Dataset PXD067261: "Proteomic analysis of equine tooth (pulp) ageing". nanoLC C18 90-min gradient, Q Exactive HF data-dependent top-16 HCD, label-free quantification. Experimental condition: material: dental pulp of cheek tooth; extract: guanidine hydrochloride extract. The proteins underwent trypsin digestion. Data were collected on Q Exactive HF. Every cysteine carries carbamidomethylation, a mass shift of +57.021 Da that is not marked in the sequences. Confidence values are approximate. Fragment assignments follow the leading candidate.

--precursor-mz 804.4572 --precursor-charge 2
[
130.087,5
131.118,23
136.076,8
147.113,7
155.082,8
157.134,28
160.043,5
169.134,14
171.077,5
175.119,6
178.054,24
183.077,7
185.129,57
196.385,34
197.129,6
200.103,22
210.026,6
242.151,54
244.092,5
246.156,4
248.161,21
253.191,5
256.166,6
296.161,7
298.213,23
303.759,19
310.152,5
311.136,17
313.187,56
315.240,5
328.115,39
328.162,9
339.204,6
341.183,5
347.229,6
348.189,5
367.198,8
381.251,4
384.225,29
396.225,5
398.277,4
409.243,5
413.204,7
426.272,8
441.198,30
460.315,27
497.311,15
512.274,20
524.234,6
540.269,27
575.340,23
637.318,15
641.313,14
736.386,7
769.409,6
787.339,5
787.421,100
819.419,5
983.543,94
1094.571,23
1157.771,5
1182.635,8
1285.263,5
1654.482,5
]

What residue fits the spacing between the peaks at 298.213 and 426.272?
The spacing comes out at 128.059. That corresponds to glutamine (Q), residue mass 128.059.

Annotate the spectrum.
y1-NH3 at 130.087, y1 at 147.113, a2 at 157.134, internal PV-CO at 169.134, b2 at 185.129, internal PV at 197.129, internal QA at 200.103, internal LQ at 242.151, y2 at 248.161, b3 at 298.213, internal ALQ at 313.187, internal PDD at 328.115, internal QAQ at 328.162, y3 at 347.229, internal ALQA at 384.225, internal AQPV at 396.225, a4 at 398.277, b4-NH3 at 409.243, b4 at 426.272, internal PDDL at 441.198, y4 at 460.315, b5 at 497.311, internal PVPDD at 524.234, internal PDDLV at 540.269, y5 at 575.340, internal PVPDDL at 637.318, internal PDDLVT at 641.313, y7-H2O at 769.409, y7 at 787.421, y9 at 983.543, y10-NH3 at 1094.571, y11 at 1182.635

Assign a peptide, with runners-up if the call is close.
LALQAQPVPDDLVTK
Chance of being right: 99%

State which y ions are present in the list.
y1, y2, y3, y4, y5, y7, y9 and y11.